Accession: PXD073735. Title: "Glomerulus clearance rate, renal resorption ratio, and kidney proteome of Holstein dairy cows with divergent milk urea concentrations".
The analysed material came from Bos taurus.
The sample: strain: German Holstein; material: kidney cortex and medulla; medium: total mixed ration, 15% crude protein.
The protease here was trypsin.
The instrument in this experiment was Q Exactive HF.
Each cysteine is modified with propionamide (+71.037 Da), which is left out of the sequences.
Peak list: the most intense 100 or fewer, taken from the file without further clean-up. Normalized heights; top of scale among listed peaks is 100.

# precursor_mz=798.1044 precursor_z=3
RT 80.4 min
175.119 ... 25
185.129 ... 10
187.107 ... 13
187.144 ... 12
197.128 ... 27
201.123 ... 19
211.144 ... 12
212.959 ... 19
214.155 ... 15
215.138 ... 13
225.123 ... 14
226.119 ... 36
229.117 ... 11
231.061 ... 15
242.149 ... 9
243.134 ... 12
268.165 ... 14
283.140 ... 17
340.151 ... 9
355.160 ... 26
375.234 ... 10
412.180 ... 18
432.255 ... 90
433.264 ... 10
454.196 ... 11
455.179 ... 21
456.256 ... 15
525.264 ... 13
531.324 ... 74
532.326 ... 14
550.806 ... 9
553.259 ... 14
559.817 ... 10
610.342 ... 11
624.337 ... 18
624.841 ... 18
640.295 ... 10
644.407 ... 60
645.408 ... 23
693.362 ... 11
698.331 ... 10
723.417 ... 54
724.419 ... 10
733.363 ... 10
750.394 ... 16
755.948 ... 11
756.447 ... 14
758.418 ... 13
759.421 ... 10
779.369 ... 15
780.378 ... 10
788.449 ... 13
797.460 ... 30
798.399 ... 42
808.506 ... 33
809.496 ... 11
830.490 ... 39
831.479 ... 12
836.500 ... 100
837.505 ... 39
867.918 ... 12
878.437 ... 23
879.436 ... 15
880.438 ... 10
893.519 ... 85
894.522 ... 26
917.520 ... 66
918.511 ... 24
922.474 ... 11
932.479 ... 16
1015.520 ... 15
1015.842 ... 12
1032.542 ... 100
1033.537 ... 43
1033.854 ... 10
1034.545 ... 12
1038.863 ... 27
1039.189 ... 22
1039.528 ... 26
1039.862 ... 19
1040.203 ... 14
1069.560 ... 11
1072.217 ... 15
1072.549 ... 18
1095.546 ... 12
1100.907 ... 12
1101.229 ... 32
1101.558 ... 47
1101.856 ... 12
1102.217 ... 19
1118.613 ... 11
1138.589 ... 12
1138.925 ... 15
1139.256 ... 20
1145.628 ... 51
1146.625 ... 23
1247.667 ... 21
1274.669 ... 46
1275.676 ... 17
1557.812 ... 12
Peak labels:
175.12	y1+
375.23	y3+
432.26	y4+
531.32	y5+
644.41	y6+
830.49	y7+
917.52	y8+
1032.54	y9+
1145.63	y10+
1274.67	y11+
750.39	y13++
456.26	b4+
723.42	b7+
836.50	b8+
893.52	b9+
559.82	b11++
1247.67	b12+
624.34	b12++
1015.52	y9-NH3+
693.36	y12-NH3++
550.81	b11-H2O++
922.47	b17-H2O++
808.51	a8+
201.12	int TV
211.14	int PL
215.14	int LE-CO
225.12	int LE-H2O
226.12	int PQ
229.12	int LD
243.13	int LE
268.17	int GPL
283.14	int GPQ
355.16	int PQE
412.18	int GPQE
532.33	y5+ M+1
624.84	b12++ M+1
645.41	y6+ M+1
724.42	b7+ M+1
837.51	b8+ M+1
894.52	b9+ M+1
1033.54	y9+ M+1
1034.55	y9+ M+2
1146.63	y10+ M+1
1275.68	y11+ M+1
Best match: GRLEGPLLGPQELDSWLVGTVR (firm, 99%)
Formula: C107H174N30O32
Theoretical neutral mass: 2391.2910 Da
Intensity explained: 60%
Bond coverage: 14 of 21
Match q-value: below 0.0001
Stretches of unproven order: G1-E4, G5-L7, P10-Q11, T20-V21